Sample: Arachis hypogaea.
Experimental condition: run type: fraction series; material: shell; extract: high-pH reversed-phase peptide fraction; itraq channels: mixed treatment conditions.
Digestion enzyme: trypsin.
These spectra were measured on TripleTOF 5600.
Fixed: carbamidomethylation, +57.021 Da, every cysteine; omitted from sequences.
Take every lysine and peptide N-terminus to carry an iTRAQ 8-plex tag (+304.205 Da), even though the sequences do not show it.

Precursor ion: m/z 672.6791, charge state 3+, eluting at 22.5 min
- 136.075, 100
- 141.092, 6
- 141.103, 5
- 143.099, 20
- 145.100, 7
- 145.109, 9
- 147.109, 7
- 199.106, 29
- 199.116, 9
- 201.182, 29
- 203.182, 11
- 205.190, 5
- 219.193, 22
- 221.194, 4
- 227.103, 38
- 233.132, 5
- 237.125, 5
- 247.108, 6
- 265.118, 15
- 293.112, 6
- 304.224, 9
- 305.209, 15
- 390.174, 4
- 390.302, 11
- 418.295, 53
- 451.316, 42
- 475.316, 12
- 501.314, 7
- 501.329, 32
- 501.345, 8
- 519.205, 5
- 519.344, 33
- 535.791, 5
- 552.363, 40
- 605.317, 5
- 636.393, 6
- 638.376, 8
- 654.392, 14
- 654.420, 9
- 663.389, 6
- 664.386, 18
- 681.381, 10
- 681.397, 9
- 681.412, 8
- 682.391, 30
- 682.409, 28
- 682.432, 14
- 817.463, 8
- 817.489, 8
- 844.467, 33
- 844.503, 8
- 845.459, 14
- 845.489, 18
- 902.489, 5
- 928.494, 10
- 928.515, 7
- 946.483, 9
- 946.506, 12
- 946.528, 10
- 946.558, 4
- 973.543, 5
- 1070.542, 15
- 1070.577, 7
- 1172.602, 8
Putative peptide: LTYYTPEYETK
Certainty: firm, 99%
Mass error: -27.7 ppm
Explained intensity: 61%
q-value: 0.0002
Precursor neutral mass: 2015.015 Da
Residues whose order the peaks leave open: none
Ions assigned: 136.08 = Imm-Y; 199.11 = int. TP; 227.10 = int. PE; 237.13 = int. TY-CO; 247.11 = int. TY-H2O; 265.12 = int. TY; 293.11 = int. EY; 305.21 = intact tag; 390.30 = a1; 418.30 = b1; 451.32 = y1; 501.33 = b2-H2O; 519.21 = int. PEYE; 519.34 = b2; 535.79 = y6++; 552.36 = y2; 654.42 = a3; 663.39 = y3-H2O; 664.39 = b3-H2O; 681.41 = y3; 682.41 = b3; 844.47 = y4; 845.46 = b4; 928.52 = b5-H2O; 946.53 = b5; 973.54 = y5; 1070.58 = y6; 1172.60 = b7